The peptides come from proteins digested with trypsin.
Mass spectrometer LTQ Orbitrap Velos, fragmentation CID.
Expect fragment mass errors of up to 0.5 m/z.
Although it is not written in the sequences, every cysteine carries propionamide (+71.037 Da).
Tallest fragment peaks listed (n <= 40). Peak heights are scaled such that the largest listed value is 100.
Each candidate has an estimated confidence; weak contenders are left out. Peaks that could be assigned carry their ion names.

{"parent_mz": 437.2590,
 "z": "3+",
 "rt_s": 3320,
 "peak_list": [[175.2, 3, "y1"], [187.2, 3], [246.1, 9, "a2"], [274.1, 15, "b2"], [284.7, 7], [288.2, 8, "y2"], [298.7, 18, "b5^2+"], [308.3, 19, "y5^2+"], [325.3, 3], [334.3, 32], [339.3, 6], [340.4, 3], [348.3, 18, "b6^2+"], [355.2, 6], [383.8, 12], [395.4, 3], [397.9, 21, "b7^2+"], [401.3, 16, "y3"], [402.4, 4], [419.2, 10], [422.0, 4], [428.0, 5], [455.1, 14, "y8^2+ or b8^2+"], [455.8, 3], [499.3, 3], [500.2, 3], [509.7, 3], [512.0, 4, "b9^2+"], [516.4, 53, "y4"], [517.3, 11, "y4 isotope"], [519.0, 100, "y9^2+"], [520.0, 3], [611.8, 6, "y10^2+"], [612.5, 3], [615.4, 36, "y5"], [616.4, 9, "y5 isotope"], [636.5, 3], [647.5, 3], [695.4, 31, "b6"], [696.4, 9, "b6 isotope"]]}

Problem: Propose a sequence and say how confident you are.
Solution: SWKPPVVDLLR (confidence 99%)